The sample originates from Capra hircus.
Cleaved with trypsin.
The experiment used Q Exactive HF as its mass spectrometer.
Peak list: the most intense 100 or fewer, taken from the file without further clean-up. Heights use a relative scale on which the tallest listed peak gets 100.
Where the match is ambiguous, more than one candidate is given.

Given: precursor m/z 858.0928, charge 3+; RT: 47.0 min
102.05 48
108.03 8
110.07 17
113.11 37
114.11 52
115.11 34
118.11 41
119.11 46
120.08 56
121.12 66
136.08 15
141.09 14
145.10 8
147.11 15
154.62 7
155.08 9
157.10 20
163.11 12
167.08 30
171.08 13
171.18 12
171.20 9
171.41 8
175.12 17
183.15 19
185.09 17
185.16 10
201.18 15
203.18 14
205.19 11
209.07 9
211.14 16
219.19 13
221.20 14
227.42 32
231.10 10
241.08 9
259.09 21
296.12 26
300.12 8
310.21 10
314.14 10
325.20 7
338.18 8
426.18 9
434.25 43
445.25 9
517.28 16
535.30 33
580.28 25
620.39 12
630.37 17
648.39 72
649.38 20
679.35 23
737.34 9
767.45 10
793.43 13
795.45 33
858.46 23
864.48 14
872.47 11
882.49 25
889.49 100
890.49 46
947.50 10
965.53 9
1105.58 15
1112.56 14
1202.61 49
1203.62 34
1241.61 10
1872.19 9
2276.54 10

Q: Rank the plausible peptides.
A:
- (itraq8)-ETLFSTEEEPSEPLVQNYR (confidence 0.99)

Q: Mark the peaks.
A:
* 102.05 = imm(E)
* 113.11 = reporter
* 114.11 = reporter
* 115.11 = reporter
* 118.11 = reporter
* 119.11 = reporter
* 121.12 = reporter
* 136.08 = imm(Y)
* 157.10 = PS-CO internal
* 167.08 = PS-H2O internal
* 175.12 = y1+
* 183.15 = PL-CO internal
* 185.09 = PS internal
* 211.14 = PL internal
* 231.10 = TE internal
* 241.08 = EE-H2O internal
* 259.09 = EE internal
* 296.12 = EPS-H2O internal
* 310.21 = PLV internal
* 314.14 = EPS internal
* 338.18 = y2+
* 434.25 = b1+
* 445.25 = y7++
* 517.28 = b2-H2O+
* 535.30 = b2+
* 580.28 = y4+
* 620.39 = a3+
* 630.37 = b3-H2O+
* 648.39 = b3+
* 649.38 = b3+ 13C
* 679.35 = y5+
* 767.45 = a4+
* 795.45 = b4+
* 864.48 = b5-H2O+
* 872.47 = y7-NH3+
* 882.49 = b5+
* 889.49 = y7+
* 965.53 = b6-H2O+
* 1105.58 = y9+
* 1112.56 = b7+
* 1202.61 = y10+
* 1203.62 = y10+ 13C
* 1241.61 = b8+

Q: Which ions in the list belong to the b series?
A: b1, b2, b3, b4, b5, b7 and b8.

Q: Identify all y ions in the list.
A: y1, y2, y4, y5, y7, y9 and y10.